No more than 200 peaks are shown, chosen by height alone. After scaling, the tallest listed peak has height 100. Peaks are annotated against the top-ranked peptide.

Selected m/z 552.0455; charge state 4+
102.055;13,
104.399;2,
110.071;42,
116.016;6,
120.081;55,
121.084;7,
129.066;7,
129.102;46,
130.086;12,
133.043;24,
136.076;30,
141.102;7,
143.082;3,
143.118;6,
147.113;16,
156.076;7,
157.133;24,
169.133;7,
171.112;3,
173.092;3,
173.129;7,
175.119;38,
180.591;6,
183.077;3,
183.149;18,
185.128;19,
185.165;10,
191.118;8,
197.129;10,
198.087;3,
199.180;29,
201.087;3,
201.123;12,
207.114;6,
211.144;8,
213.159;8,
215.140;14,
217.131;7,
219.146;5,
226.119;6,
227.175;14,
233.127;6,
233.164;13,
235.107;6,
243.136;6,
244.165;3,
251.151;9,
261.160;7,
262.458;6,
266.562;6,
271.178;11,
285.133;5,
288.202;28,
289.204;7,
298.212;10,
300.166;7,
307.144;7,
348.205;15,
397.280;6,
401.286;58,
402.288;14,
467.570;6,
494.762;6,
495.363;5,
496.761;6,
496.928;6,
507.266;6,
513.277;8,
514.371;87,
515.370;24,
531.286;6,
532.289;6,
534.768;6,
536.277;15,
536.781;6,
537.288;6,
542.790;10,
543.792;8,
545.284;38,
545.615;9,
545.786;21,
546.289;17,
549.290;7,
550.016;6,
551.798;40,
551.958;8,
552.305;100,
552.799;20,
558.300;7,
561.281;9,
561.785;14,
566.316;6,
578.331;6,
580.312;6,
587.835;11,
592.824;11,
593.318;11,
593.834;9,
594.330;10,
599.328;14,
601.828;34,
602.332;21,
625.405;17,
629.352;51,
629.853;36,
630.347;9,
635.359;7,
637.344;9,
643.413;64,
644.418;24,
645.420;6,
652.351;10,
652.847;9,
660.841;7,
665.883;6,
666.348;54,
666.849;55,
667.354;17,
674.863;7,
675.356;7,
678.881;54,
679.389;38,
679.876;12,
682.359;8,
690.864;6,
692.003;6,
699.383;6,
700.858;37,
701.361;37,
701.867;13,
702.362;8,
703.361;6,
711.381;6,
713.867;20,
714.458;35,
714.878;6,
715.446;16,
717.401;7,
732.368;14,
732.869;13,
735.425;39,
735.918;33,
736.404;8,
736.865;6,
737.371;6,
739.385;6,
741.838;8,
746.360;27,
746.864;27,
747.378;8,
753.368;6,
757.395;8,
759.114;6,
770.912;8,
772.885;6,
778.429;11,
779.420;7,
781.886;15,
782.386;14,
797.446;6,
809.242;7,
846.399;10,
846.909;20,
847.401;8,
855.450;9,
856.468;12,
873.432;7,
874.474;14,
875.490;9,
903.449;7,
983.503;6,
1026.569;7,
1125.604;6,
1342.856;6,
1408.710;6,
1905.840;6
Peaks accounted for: 102.055 [imm. E]; 110.071 [imm. H]; 133.043 [imm. C(cam)]; 175.119 [y1]; 183.149 [a2]; 211.144 [b2]; 271.178 [y2-NH3]; 288.202 [y2]; 289.204 [y2 13C]; 348.205 [b3]; 401.286 [y3]; 402.288 [y3 13C]; 494.762 [b9++]; 514.371 [y4]; 515.370 [y4 13C]; 536.277 [b10-H2O++]; 536.781 [b10-H2O++ 13C]; 537.288 [b10-H2O++ 13C2]; 545.284 [b10++]; 545.786 [b10++ 13C]; 546.289 [b10++ 13C2]; 592.824 [b11-H2O++]; 601.828 [b11++]; 602.332 [b11++ 13C]; 625.405 [y5-H2O]; 643.413 [y5]; 644.418 [y5 13C]; 645.420 [y5 13C2]; 666.348 [b12++]; 666.849 [b12++ 13C]; 667.354 [b12++ 13C2]; 714.458 [y6]; 746.360 [b13++]; 746.864 [b13++ 13C]; 772.885 [b14-H2O++]; 781.886 [b14++]; 782.386 [b14++ 13C]; 846.399 [b15++]; 856.468 [y7-H2O]; 874.474 [y7]
Peptide call: PLHLC[+57.0215]RGPGTLEC[+57.0215]AELLLR (very strong, 99%)
Calculated monoisotopic mass: 2204.1558 Da
Precursor error: -1.3 ppm
Matched intensity: 37%
Neutral mass: 2204.153 Da
Order not fixed by the main ion series: P1-L2, L4-G9

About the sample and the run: Sample conditions: run type: standard. Fragmentation was done with HCD. Material: synthetic peptides.